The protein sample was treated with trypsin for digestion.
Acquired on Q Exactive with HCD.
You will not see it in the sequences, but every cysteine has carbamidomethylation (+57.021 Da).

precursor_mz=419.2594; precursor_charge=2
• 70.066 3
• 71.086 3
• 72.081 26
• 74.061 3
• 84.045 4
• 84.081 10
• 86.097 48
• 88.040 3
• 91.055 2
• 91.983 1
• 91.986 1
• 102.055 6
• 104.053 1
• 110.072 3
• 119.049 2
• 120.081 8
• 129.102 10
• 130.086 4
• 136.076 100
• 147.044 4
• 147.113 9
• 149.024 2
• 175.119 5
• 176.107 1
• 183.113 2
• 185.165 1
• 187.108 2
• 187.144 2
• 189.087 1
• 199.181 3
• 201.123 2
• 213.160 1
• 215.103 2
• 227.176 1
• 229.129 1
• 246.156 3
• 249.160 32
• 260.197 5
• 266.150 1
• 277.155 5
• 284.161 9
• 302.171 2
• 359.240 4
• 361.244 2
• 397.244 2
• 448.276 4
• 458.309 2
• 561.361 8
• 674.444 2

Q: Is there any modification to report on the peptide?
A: The answer is no.

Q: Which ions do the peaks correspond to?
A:
147.11,y1
260.20,y2
361.24,y3
448.28,y4
561.36,y5
674.44,y6
277.16,b2
129.10,y1-H2O
130.09,y1-NH3
249.16,a2
183.11,internal LS-H2O
189.09,internal ST
199.18,internal LL-CO
201.12,internal LS
227.18,internal LL
284.16,internal LST-H2O
302.17,internal LST
74.06,imm(T)
84.08,imm(K-NH3)
86.10,imm(L/I)
136.08,imm(Y)

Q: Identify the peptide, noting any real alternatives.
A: YLLSTLK
Match confidence: high, 99%

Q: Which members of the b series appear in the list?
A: b2.

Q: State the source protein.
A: Proline--tRNA ligase (proS, A0AAW4B932), residues 6 to 12.